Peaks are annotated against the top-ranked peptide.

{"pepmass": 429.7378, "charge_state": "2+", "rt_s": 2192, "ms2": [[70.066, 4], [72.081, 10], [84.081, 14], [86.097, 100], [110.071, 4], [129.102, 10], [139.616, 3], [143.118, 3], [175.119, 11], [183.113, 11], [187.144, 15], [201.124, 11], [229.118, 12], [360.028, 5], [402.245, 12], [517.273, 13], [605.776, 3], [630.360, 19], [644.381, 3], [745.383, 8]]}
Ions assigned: imm(V) at 72.081; imm(L/I) at 86.097; y1 at 175.119; a2 at 201.124; b2 at 229.118; y3 at 402.245; y4 at 517.273; y5 at 630.360; y6 at 745.383
Best candidate: LDLDQVR (low) or IDLDQVR (low)

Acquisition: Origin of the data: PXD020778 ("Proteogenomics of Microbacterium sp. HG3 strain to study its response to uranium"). Sample from Microbacterium sp. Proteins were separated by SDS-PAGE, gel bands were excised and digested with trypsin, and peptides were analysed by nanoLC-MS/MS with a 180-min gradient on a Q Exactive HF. The sample: strain: HG3. Cleaved with trypsin. Instrument | Q Exactive HF.